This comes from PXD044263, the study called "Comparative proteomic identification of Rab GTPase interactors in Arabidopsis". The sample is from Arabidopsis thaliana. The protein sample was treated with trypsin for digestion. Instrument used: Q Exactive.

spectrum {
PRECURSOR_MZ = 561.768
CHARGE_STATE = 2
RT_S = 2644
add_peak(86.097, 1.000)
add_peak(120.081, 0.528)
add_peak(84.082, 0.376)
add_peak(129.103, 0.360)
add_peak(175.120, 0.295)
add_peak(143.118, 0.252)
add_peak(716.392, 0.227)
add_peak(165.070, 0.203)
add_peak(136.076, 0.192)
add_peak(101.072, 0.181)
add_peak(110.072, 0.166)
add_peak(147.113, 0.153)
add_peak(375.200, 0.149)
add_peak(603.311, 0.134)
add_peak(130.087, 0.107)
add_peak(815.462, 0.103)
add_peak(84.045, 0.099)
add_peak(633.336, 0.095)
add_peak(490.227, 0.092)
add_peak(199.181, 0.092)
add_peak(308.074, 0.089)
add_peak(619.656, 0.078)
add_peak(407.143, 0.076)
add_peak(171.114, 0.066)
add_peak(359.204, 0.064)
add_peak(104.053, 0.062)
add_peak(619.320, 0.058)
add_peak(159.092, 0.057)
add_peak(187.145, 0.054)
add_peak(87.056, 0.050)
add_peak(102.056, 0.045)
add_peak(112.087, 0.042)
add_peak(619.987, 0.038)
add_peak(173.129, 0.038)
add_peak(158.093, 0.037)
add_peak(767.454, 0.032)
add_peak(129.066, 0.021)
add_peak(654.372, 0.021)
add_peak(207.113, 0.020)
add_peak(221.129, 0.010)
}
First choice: M[+15.9949]C[+57.0215]VLLDAER
Certainty: 99%
Mods: oxidation on M1 and carbamidomethylation on C2 | Elemental formula: C45H79N13O16S2 | Calculated monoisotopic mass: 1121.5209 Da | Bonds covered: 6 of 8 | Observed mass: 1121.521 Da
Annotation: y1 (175.120); y3 (375.200); y4 (490.227); y5 (603.311); y6 (716.392); y7 (815.462); b2 (308.074); b3 (407.143); y1-NH3 (158.093); immonium E-H2O (84.045); immonium L/I (86.097); immonium E (102.056); immonium M (104.053); immonium R-NH3 (112.087)